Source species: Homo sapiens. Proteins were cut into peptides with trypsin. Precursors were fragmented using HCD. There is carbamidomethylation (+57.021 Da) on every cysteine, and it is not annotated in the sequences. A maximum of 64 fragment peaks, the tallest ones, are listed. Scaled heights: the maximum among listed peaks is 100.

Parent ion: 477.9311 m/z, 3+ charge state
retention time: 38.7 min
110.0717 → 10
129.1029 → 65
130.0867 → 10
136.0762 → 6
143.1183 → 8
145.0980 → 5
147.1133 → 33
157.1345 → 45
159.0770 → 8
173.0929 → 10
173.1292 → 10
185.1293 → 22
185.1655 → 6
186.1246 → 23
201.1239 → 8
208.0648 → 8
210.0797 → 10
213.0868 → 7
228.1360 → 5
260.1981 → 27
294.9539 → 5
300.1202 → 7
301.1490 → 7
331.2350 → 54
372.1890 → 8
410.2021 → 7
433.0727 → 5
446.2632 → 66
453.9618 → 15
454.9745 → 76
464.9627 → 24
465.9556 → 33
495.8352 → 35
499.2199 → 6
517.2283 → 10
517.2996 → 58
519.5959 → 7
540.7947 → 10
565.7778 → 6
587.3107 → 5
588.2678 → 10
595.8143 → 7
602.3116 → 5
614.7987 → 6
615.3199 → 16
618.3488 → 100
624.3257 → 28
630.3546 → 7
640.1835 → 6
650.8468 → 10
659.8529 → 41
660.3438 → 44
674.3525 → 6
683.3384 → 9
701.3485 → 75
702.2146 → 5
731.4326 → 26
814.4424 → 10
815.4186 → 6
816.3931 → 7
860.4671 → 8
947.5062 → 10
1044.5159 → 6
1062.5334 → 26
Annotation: y1 +K = 147.1133 | y2 +L = 260.1981 | y3 +A = 331.2350 | y4 +N[Deamidated] = 446.2632 | y5 +A = 517.2996 | y6 +T = 618.3488 | y7 +I = 731.4326 | y8 +E = 860.4671 | y9 +S = 947.5062 | y10 +D = 1062.5334 | y11^2+ +K = 595.8143 | y12^2+ +G = 624.3257 | y13^2+ +A = 659.8529 | b2 +LA = 185.1293 | b7 = 701.3485 | y1-H2O = 129.1029 | y1-NH3 = 130.0867 | y10-H2O = 1044.5159 | y11-NH3^2+ = 587.3107 | y12-H2O^2+ = 615.3199 | y13-H2O^2+ = 650.8468 | b7-H2O = 683.3384 | a2 = 157.1345 | int. TA-CO = 145.0980 | int. TA = 173.0929 | int. GK = 186.1246 | int. GKD = 301.1490 | int. AGKD = 372.1890
Call: LAGKDSEITAN[Deamidated]ALK [99%]
Intensity explained: 64% | Taxon: Homo sapiens | Order taken from the database: none